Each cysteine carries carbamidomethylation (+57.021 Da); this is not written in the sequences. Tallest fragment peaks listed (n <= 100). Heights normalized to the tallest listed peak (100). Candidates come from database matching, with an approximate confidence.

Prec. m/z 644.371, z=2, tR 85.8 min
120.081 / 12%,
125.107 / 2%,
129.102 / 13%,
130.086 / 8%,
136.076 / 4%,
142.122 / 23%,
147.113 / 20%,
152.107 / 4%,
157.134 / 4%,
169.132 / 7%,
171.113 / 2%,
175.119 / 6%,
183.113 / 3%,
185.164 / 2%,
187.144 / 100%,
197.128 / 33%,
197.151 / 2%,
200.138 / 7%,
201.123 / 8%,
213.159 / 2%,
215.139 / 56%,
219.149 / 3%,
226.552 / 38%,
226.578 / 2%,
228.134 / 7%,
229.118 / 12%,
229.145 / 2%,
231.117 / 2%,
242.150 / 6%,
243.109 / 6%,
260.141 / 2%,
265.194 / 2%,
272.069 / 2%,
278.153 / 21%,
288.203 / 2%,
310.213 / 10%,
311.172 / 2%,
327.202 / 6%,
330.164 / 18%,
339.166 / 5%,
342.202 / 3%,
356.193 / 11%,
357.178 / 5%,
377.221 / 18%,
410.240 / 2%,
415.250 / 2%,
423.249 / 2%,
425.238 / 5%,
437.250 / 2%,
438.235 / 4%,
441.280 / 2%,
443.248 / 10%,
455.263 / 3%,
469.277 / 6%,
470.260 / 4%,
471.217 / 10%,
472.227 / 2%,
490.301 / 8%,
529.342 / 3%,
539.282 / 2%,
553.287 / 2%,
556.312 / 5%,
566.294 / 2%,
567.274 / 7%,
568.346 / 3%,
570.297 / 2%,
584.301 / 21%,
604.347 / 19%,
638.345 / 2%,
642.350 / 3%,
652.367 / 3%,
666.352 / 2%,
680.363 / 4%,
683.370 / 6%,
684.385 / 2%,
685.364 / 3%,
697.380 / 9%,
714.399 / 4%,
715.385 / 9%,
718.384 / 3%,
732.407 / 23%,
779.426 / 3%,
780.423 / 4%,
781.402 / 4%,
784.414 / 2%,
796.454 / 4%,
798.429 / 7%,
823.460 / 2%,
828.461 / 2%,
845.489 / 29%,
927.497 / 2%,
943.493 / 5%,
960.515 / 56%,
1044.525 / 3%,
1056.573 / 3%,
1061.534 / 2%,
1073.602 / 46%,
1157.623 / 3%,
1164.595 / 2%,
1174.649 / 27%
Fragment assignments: 147.113 y1 +K, 278.153 y2 +M, 377.221 y3 +V, 490.301 y4 +I, 604.347 y5 +N, 732.407 y6 +Q, 845.489 y7 +L, 423.249 y7 2+, 960.515 y8 +D, 1073.602 y9 +L, 1174.649 y10 +T, 215.139 b2 +IT, 443.248 b4 +LD, 684.385 b6 +LQ, 798.429 b7 +N, 129.102 y1-H2O, 130.086 y1-NH3, 260.141 y2-H2O, 715.385 y6-NH3, 828.461 y7-NH3, 943.493 y8-NH3, 1056.573 y9-NH3, 1157.623 y10-NH3, 197.128 b2-H2O, 310.213 b3-H2O, 425.238 b4-H2O, 780.423 b7-H2O, 781.402 b7-NH3, 187.144 a2, 185.164 int IV-CO, 200.138 int NI-CO, 201.123 int LD-CO, 213.159 int IV, 228.134 int NI, 229.118 int LD, 231.117 int VM, 242.150 int LQ, 243.109 int QN, 327.202 int NIV, 330.164 int TLD, 342.202 int LDL, 356.193 int LQN, 357.178 int DLQ, 455.263 int QNIV, 469.277 int LQNI, 470.260 int LDLQ, 471.217 int DLQN
What it could be:
1) ITLDLQNIVMK 0.99
Formula: C57H102N14O17S; Calculated monoisotopic mass: 1286.7268 Da; Explained intensity: 73%; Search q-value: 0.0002; Protein: Chemotaxis protein CheA (CBS1_00375, A0ABX5QPM3); Measured neutral mass: 1286.727 Da

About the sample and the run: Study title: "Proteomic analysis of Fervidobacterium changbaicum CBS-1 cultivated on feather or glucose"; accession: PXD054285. The sample derives from Fervidobacterium changbaicum. Sample conditions: strain: CBS-1; genome: CP026721. The proteins were cleaved with trypsin. The instrument was Orbitrap Exploris 480.